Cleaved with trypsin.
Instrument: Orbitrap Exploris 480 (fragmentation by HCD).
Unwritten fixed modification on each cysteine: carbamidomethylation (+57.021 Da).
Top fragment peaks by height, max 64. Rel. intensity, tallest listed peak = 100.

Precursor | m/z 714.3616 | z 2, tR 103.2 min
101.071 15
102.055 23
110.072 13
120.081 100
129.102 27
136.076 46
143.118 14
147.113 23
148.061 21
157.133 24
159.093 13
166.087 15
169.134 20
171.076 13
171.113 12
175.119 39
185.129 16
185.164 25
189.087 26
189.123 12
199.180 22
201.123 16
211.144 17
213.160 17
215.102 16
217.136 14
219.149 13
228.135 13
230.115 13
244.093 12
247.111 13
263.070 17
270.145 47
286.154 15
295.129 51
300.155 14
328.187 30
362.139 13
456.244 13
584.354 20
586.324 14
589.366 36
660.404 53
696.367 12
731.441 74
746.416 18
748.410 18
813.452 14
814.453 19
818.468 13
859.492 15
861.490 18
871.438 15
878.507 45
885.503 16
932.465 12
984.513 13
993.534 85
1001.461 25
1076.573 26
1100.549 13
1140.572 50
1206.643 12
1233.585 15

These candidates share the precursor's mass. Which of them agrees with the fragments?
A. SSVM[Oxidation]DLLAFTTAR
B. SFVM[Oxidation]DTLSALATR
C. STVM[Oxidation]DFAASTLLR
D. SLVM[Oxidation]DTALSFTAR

C

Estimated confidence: confident, 99%
Peaks accounted for: 120.081 [imm F], 993.534 [y9+], 731.441 [y7+], 660.404 [y6+], 1140.572 [y10+], 270.145 [b3-H2O+], 878.507 [y8+], 175.119 [y1+], 589.366 [y5+], 189.087 [b2+], 1076.573 [y10-CH4SO+], 861.490 [y8-NH3+], 230.115 [internal AAS], 362.139 [internal VM[Oxidation]D], 171.076 [b2-H2O+]